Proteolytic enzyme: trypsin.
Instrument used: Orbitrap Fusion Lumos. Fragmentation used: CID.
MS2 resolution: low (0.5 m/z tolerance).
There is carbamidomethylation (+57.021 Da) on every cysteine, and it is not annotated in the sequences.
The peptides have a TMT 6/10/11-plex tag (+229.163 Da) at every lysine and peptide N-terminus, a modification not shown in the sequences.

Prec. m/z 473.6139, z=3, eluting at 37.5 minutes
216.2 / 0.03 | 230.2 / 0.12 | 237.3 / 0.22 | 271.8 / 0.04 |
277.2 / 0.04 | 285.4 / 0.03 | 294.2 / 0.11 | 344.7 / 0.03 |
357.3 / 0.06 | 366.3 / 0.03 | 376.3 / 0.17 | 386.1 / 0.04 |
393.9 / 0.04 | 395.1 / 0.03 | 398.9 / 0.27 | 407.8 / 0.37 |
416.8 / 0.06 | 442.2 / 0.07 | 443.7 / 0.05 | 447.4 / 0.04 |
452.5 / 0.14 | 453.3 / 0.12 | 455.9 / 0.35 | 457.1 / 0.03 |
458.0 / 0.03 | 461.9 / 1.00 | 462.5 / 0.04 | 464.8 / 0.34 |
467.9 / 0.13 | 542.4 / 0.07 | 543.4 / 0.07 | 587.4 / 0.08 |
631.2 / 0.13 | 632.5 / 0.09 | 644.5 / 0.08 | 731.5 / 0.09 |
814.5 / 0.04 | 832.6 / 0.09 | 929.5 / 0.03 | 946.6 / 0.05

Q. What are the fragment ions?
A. 237.3 (y(2)^2), 294.2 (y(3)^2), 344.7 (y(4)^2), 357.3 (b(5)-H2O^2), 366.3 (b(5)^2), 376.3 (y(1)), 407.8 (b(6)-H2O^2), 416.8 (b(6)^2), 464.8 (b(7)-H2O^2), 467.9 (p-H2O^3), 587.4 (y(3)), 644.5 (b(4)), 731.5 (b(5)), 814.5 (b(6)-H2O), 832.6 (b(6)), 929.5 (b(7)-NH3), 946.6 (b(7))

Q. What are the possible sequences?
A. EALTSTNPK
Posterior probability: 99%

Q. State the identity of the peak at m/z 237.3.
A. The signal at m/z 237.3 corresponds to y(2)^2, namely the last 2 residues (PK), charge 2+.